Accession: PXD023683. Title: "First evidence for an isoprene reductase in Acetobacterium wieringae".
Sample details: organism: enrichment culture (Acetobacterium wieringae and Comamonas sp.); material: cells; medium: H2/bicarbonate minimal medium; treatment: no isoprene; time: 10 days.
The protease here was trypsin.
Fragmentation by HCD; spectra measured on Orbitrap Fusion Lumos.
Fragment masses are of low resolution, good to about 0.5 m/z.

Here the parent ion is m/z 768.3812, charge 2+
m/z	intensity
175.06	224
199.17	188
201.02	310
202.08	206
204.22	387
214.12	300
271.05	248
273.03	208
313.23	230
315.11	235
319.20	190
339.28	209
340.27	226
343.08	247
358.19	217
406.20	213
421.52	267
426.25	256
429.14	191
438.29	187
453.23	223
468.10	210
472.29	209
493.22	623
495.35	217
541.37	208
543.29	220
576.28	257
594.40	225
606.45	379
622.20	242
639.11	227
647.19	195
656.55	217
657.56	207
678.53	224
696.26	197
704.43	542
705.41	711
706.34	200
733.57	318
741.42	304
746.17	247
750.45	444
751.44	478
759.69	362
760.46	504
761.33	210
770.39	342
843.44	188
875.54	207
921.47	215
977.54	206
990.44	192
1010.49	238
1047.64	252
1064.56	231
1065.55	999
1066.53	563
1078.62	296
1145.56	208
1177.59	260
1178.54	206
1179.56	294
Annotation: {"406.20": "y4", "493.22": "y5 +S", "606.45": "y6 +I", "705.41": "y7 +V", "921.47": "y9 +TD", "1065.55": "y11 +GS", "271.05": "b3 +GVN", "358.19": "b4 +S", "340.27": "b4-H2O", "453.23": "b5-H2O", "759.69": "precursor-H2O²⁺", "706.34": "y7 isotope", "1066.53": "y11 isotope"}
Leading candidate: GVNSLGSTDVISN(deam)GSK - 95%
Mods: deamidation on N13
Formula: C62H106N18O27
Theoretical neutral mass: 1534.7475 Da
Error: +0.2 ppm
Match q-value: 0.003
Precursor neutral mass: 1534.748 Da
Residues whose order the peaks leave open: G1-N3, G6-S7, T8-D9, N13-K16